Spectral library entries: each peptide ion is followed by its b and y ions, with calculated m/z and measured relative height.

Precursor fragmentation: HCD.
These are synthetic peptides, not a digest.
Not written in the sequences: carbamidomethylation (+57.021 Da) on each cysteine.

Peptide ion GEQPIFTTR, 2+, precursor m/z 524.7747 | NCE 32
175.12 9 y1
187.07 19 b2
262.64 1 y4^2+
276.17 4 y2
315.13 6 b3
367.71 8 y6^2+
377.21 9 y3
412.18 1 b4
637.37 9 y5
734.42 100 y6
862.48 5 y7

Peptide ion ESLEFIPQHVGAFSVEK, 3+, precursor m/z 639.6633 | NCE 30
147.11 9 y1
217.08 7 b2
276.16 4 y2
330.17 5 b3
459.21 3 b4
462.26 6 y4
487.26 10 y9^2+
590.80 4 b10^2+
599.81 100 y11^2+
609.32 2 y5
656.36 22 y12^2+
729.89 9 y13^2+
737.38 16 y7
794.41 13 y14^2+
836.45 8 y8
850.95 4 y15^2+
894.47 3 y16^2+
973.51 13 y9
1101.57 3 y10
1198.62 13 y11

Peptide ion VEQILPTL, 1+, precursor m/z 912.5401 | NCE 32
229.12 10 b2
233.15 5 y2
330.20 33 y3
357.18 100 b3
443.29 12 y4
470.26 42 b4
583.34 8 b5

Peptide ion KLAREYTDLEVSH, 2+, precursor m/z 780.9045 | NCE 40
156.08 100 y1
242.19 1 b2
243.11 46 y2
313.22 1 b3
342.18 6 y3
381.22 1 b6^2+
431.74 1 b7^2+
469.32 4 b4
471.22 1 y4
489.26 13 b8^2+
545.80 3 b9^2+
584.30 1 y5
598.37 3 b5
610.32 3 b10^2+
761.43 1 b6
862.48 1 b7
977.51 41 b8
1090.59 5 b9
1219.63 23 b10
1318.70 1 b11
1405.73 1 b12

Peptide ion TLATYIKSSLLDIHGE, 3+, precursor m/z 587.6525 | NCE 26
148.06 1 y1
205.08 1 y2
215.14 39 b2
286.18 7 b3
342.14 11 y3
387.22 2 b4
398.71 1 y7^2+
439.75 1 b8^2+
455.22 10 y4
483.27 1 b9^2+
549.79 5 y10^2+
550.29 3 b5
570.25 8 y5
606.34 5 y11^2+
653.87 1 b12^2+
663.37 1 b6
683.34 8 y6
687.87 10 y12^2+
710.41 1 b13^2+
738.39 22 y13^2+
773.91 100 y14^2+
796.42 2 y7
830.45 4 y15^2+
878.50 1 b8
883.45 3 y8
965.53 1 b9
970.48 9 y9
1078.61 1 b10
1098.58 4 y10
1211.66 1 y11
1374.73 1 y12

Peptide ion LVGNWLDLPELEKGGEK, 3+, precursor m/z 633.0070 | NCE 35
147.11 60 y1
213.16 60 b2
270.18 16 b3
276.16 4 y2
384.22 5 b4
390.20 21 y4
445.23 5 y8^2+
493.76 66 y9^2+
518.29 25 y5
550.30 18 y10^2+
607.82 13 y11^2+
647.34 19 y6
664.36 21 y12^2+
757.40 10 y13^2+
760.42 17 y7
798.41 8 b7
814.42 6 y14^2+
842.93 17 y15^2+
889.46 18 y8
892.46 5 y16^2+
986.52 100 y9
1099.60 18 y10
1214.63 29 y11
1327.71 18 y12

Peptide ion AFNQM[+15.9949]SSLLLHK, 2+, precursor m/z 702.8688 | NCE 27
147.11 23 y1
219.11 20 b2
284.17 47 y2
333.16 16 b3
397.26 33 y3
461.21 12 b4
472.77 3 y8^2+
510.34 24 y4
536.79 18 y9^2+
593.82 100 y10^2+
608.25 9 b5
623.42 9 y5
629.82 6 b11^2+
667.35 30 y11^2+
695.28 3 b6
710.46 13 y6
797.49 54 y7
895.40 4 b8
944.52 46 y8
1072.58 29 y9
1121.57 5 b10
1186.62 22 y10
1258.62 10 b11